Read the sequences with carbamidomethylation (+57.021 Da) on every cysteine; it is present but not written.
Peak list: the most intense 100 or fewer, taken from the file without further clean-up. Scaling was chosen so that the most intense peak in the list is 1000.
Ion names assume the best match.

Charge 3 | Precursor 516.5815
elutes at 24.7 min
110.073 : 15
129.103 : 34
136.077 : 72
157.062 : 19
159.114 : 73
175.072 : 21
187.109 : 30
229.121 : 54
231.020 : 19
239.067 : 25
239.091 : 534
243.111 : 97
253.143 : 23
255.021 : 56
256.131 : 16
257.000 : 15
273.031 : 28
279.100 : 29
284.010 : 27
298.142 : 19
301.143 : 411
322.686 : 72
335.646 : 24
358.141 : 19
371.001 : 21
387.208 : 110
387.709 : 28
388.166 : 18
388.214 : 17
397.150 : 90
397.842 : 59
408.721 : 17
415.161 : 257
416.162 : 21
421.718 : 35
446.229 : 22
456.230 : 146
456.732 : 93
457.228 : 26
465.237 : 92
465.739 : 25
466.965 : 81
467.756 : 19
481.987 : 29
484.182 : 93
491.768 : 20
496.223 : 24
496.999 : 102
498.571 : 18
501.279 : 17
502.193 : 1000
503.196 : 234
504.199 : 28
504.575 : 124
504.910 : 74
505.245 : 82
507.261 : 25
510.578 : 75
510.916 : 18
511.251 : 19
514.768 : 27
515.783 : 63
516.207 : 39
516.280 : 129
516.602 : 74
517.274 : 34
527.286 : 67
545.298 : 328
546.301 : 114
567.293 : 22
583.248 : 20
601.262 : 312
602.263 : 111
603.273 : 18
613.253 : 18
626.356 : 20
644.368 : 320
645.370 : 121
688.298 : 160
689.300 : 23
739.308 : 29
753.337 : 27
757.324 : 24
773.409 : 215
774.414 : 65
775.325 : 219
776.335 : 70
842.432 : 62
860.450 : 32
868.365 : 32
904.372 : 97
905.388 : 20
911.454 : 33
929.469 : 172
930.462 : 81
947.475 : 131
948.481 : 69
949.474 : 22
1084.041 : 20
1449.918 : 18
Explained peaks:
m/z 243.11: y2
m/z 358.14: y3
m/z 415.16: y4
m/z 502.19: y5
m/z 601.26: y6
m/z 688.30: y7
m/z 775.33: y8
m/z 388.17: y8++
m/z 904.37: y9
m/z 446.23: b4
m/z 545.30: b5
m/z 644.37: b6
m/z 322.69: b6++
m/z 773.41: b7
m/z 387.21: b7++
m/z 860.45: b8
m/z 947.48: b9
m/z 567.29: b11++
m/z 397.15: y4-H2O
m/z 484.18: y5-H2O
m/z 583.25: y6-H2O
m/z 335.65: y7-H2O++
m/z 757.32: y8-H2O
m/z 527.29: b5-H2O
m/z 626.36: b6-H2O
m/z 842.43: b8-H2O
m/z 421.72: b8-H2O++
m/z 929.47: b9-H2O
m/z 930.46: b9-NH3
m/z 465.24: b9-H2O++
m/z 514.77: b10-H2O++
m/z 510.58: precursor-H2O+++
m/z 157.06: internal-SS-H2O
m/z 159.11: internal-SV-CO
m/z 175.07: internal-SS
m/z 187.11: internal-SV
m/z 229.12: internal-VE
m/z 110.07: imm(H)
m/z 387.71: b7++ isotope
m/z 388.21: b7++ 2nd isotope
m/z 416.16: y4 isotope
m/z 465.74: b9-H2O++ isotope
m/z 503.20: y5 isotope
m/z 504.20: y5 2nd isotope
m/z 510.92: precursor-H2O+++ isotope
m/z 511.25: precursor-H2O+++ 2nd isotope
m/z 546.30: b5 isotope
m/z 602.26: y6 isotope
m/z 645.37: b6 isotope
m/z 689.30: y7 isotope
m/z 774.41: b7 isotope
m/z 776.34: y8 isotope
m/z 948.48: b9 isotope
Suggested sequence: KTDTVVESSVSGDHS
Match confidence: almost certain, 99%
Modified residues: none
Elemental formula: C62H102N18O28
Monoisotopic mass: 1546.7111 Da
Intensity explained: 66%
Protein's organism: Homo sapiens

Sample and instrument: The sample under study is from Homo sapiens. Note that fragmentation was by HCD.